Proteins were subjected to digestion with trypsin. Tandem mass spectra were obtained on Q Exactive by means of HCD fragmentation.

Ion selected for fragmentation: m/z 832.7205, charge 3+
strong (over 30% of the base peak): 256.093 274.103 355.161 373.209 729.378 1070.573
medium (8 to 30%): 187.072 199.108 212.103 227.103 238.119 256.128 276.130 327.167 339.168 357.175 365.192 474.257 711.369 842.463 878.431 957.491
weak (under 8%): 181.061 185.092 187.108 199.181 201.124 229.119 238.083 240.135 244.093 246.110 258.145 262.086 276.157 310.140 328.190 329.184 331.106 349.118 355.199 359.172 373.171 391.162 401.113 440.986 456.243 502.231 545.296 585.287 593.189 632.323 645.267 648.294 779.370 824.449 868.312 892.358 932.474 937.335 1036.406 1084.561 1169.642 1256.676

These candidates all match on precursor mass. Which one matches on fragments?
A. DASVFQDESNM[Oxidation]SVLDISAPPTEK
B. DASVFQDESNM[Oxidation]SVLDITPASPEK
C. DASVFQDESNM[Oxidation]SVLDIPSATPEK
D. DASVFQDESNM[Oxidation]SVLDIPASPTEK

DASVFQDESNM[Oxidation]SVLDIPSATPEK (C). In terms of matched b and y ions, the counts are 14 for A, 15 for B, 17 for C and 15 for D.

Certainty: secure, 99%
Peaks accounted for:
276.157,y2
373.209,y3
187.108,y3^2+
474.257,y4
545.296,y5
632.323,y6
729.378,y7
365.192,y7^2+
842.463,y8
957.491,y9
1070.573,y10
1169.642,y11
1256.676,y12
187.072,b2
274.103,b3
373.171,b4
648.294,b6
258.145,y2-H2O
355.199,y3-H2O
456.243,y4-H2O
229.119,y4-NH3^2+
711.369,y7-H2O
824.449,y8-H2O
256.093,b3-H2O
355.161,b4-H2O
502.231,b5-H2O
246.110,a3
185.092,internal-PS
199.108,internal-TP
227.103,internal-PE
238.119,internal-PSA-H2O
244.093,internal-QD
256.128,internal-PSA
262.086,internal-NM[Oxidation]
328.190,internal-VLD
331.106,internal-SNM[Oxidation]-H2O
349.118,internal-SNM[Oxidation]
357.175,internal-PSAT
391.162,internal-FQD